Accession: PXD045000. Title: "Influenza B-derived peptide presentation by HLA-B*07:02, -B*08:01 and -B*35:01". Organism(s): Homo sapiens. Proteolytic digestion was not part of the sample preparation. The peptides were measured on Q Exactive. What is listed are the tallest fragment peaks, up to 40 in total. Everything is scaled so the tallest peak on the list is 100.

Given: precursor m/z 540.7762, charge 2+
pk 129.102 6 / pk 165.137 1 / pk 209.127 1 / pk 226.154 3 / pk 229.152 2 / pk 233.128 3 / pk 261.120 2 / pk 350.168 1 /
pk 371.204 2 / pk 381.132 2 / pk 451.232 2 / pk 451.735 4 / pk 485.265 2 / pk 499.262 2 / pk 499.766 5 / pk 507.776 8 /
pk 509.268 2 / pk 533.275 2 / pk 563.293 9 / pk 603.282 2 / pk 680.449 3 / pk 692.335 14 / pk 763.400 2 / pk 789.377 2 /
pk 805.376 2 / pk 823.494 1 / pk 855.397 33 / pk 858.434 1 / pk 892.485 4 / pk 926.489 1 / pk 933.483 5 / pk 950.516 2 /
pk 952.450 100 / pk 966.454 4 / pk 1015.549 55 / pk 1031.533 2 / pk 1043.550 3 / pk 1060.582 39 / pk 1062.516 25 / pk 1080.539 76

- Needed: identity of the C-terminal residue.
  Phenylalanine, F.

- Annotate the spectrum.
  y8 at 952.450, p at 1080.539, y7 at 855.397, y6 at 692.335, y5 at 563.293, b2 at 226.154, b3-H2O at 371.204, y3 at 350.168, b2-NH3 at 209.127

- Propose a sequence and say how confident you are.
  KPYEGRPSF (confidence 99%)

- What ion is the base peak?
  The annotation at m/z 952.450 is y8, which stands for the last 8 residues (PYEGRPSF), charge 1+.

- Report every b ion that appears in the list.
  b2.

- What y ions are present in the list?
  y3, y5, y6, y7 and y8.

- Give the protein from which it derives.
  Transcription factor RFX3 (RFX3, P48380), residues 582 to 590.